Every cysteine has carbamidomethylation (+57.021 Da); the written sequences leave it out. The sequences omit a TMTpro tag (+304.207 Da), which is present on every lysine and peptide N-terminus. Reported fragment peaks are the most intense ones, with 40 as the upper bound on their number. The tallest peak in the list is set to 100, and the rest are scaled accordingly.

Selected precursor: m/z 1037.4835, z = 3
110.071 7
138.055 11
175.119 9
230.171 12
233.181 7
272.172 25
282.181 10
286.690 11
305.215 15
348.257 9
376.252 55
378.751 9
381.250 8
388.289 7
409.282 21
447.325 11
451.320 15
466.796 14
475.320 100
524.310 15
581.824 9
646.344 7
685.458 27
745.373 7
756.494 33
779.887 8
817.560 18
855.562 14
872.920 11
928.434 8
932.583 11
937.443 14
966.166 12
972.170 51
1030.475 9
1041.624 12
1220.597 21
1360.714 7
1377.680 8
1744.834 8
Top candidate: AVPIAVADEGES[+79.9663]ES[+79.9663]EDDDLKPR (prob. 0.99)
PTMs: phosphorylation on S12 and phosphorylation on S14 | Formula: C113[13C]14H208N28[15N]4O53P2 | Matched intensity: 65% | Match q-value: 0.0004 | Source protein: Ubiquitin carboxyl-terminal hydrolase 20 (USP20, Q9Y2K6) | Protein positions: 121-142 | Neutral mass: 3109.429 Da | Residues whose order the peaks leave open: P3-I4, A7-D8, E9-S14, L19-K20
Fragment assignments: 175.119 -> y1, 272.172 -> y2, 282.181 -> PIA internal, 305.215 -> cleaved tag, 348.257 -> a1, 376.252 -> b1, 381.250 -> VPIA internal, 409.282 -> y4++, 447.325 -> a2, 466.796 -> y5++, 475.320 -> b2, 524.310 -> y6++, 581.824 -> y7++, 646.344 -> y8++, 685.458 -> b4, 745.373 -> y10-H3PO4++, 756.494 -> b5, 817.560 -> y4, 855.562 -> b6, 932.583 -> y5, 1041.624 -> b8, 1360.714 -> y9-H3PO4

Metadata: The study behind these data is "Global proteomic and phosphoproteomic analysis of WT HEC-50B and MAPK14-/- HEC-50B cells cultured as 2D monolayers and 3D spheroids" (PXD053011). The biological source of the sample is Homo sapiens. Sample conditions: strain: HEC-50B; material: cells; time: 12 days culture; extract: phosphopeptides (Fe-NTA enrichment); mixed conditions: wild type and MAPK14 knockout, 2D monolayer and 3D spheroid; fraction: 2. Proteins were proteolysed with trypsin. Instrument: Orbitrap Exploris 480; fragmentation: HCD.